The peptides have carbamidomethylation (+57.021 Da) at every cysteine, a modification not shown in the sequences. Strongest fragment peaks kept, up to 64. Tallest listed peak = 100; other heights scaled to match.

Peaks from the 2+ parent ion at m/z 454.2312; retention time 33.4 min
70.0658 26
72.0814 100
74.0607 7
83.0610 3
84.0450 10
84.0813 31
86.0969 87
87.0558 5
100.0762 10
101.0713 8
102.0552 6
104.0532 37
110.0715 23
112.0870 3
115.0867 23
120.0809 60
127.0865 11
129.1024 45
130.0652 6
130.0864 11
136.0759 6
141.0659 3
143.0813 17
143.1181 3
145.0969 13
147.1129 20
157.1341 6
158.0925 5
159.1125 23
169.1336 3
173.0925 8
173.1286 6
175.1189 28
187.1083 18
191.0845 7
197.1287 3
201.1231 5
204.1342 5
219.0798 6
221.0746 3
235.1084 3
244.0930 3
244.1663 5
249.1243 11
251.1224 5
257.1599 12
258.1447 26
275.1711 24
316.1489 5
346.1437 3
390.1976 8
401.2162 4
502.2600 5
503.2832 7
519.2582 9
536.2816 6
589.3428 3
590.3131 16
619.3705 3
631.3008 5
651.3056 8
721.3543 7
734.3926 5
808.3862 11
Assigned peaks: {"147.11": "y1", "275.17": "y2", "503.28": "y4", "721.35": "y6", "187.11": "b2", "258.14": "b3", "129.10": "y1-H2O", "130.09": "y1-NH3", "257.16": "y2-H2O", "159.11": "a2", "191.08": "internal AM(+15.99)-CO", "219.08": "internal AM(+15.99)", "72.08": "immonium V", "84.05": "immonium Q-NH3", "84.08": "immonium K-NH3", "86.10": "immonium L/I", "101.07": "immonium Q", "104.05": "immonium M"}
Leading candidate: SVAM(+15.99)DIQK
Reliability: high
Other contenders: none
Modifications: oxidation on M4 | Molecular formula: C37H66N10O14S | Matched intensity: 54% | Backbone bonds with an ion: 5 of 7 | Protein: Cilia- and flagella-associated protein 46 (DPMN_167744, A0A9D4IYW2) | Protein positions: 1322-1329 | Order taken from the database: S1-V2, D5-I6

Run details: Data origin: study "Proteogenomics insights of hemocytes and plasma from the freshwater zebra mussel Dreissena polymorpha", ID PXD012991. Organism(s): Dreissena polymorpha. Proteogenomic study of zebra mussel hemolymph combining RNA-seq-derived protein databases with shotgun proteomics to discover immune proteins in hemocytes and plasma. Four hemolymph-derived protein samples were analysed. The proteins had been digested by trypsin. Spectra were acquired on Q Exactive.